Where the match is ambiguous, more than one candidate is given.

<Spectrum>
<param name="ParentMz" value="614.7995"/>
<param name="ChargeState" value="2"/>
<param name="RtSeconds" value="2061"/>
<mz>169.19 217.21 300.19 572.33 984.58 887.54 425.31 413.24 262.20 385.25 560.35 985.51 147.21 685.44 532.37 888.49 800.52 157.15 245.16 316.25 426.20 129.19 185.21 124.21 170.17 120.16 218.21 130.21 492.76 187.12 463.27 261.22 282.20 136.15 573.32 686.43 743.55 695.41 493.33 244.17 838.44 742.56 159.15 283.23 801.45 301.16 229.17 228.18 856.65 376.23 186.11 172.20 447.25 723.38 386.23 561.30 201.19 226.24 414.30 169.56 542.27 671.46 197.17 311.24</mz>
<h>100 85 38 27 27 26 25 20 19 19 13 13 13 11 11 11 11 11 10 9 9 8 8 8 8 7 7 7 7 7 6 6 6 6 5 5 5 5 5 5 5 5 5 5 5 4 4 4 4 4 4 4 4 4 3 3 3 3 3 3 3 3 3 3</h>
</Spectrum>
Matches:
1. IMPSDIFYDK (0.99)
Theoretical neutral mass: 1227.5846 Da; Mass error: -0.1 ppm; Explained intensity: 46%; Neutral mass: 1227.584 Da; Cleavage: one end was not made by the enzyme; Residues whose order the peaks leave open: I1-M2
Assigned peaks: imm F at 120.16 | y1-H2O at 129.19 | imm Y at 136.15 | y1 at 147.21 | a2 at 217.21 | y2-H2O at 244.17 | b2 or y2-NH3 at 245.16 | y2 at 262.20 | y3 at 425.31 | y3 isotope at 426.20 | y4 at 572.33 | y4 isotope at 573.32 | y5 at 685.44 | y5 isotope at 686.43 | y6 at 800.52 | y6 isotope at 801.45 | y7 at 887.54 | y7 isotope at 888.49 | y8 at 984.58 | y8 isotope at 985.51

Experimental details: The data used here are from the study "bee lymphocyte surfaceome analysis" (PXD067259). The sample is from Apis mellifera. Hemolymph hemocytes pelleted, washed with EDTA-DPBS or EDTA-ABC, cell-surface shaving with trypsin 1 h at 37°C, supernatant further digested 16 h, Omix tip cleanup; nano LC (uPAC column) on Orbitrap Exploris 240, 60 min DDA shotgun. The sample: material: hemocytes; extract: cell-surface tryptic shaving peptides. Proteolysis: trypsin. Instrument: Orbitrap Exploris 240, HCD. Fragments were measured at unit resolution, so match them within 0.5 m/z.